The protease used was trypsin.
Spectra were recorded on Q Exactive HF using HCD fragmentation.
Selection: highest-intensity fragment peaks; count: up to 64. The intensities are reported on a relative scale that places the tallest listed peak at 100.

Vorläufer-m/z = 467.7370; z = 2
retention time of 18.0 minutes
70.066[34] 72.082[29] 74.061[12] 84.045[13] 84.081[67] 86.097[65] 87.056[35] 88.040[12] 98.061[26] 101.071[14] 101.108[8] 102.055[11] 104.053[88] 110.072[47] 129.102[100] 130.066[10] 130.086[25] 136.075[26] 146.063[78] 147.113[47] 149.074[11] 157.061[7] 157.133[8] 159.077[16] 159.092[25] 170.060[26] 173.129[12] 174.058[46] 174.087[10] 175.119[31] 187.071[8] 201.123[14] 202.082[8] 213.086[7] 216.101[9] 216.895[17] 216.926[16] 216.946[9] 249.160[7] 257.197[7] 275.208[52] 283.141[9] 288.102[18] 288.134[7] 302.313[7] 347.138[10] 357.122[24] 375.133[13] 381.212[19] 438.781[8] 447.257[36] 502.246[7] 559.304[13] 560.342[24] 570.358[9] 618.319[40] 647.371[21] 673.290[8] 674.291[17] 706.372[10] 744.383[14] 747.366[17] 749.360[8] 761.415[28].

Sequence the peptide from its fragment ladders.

Precursor (2+) at m/z 467.7370: neutral mass 933.459 Da.

y series | from C-terminus | start H2O + H+ (19.018):
y1 147.113: +128.095 = K
y2 275.208: +128.095 = K
y4 447.257: +172.049 = a gap that fits D + G (order open)
y5 560.342: +113.085 = L/I
y6 647.371: +87.029 = S
y7 761.415: +114.044 = N
From the end of the y ladder to the whole peptide (MH+): 173.05 = M with the terminal +42.01

b ladder, starting at 1.007 for a proton, read from the N-terminus:
b1 174.058: +173.051 = M with the terminal +42.01
b2 288.102: +114.044 = N
b3 375.133: +87.031 = S

These singly charged ions give only part of the sequence: [Acetyl]-MNSL(172.049 Da)KK. Read L as L or I.

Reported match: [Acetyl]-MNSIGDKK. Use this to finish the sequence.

Gap 172.049 -> GD (172.048)
Calculated mass 933.459 Da; observed 933.459 Da.

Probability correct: 0.99
Fragment assignments: y1-H2O = 129.102 | immonium M = 104.053 | a1 = 146.063 | immonium K-NH3 = 84.081 | immonium L/I = 86.097 | y2 = 275.208 | y1 = 147.113 | b1 = 174.058 | y4 = 447.257 | immonium N = 87.056 | y7 = 761.415 | y1-NH3 = 130.086 | y5 = 560.342 | b3-H2O = 357.122 | y6 = 647.371 | y7++ = 381.212 | b2 = 288.102 | y7-NH3 = 744.383 | int(SI) = 201.123 | b3 = 375.133 | int(SI-CO) = 173.129 | immonium D = 88.040 | a3 = 347.138 | int(NS-CO) = 174.087 | int(NS) = 202.082 | immonium K = 101.108 | y2-H2O = 257.197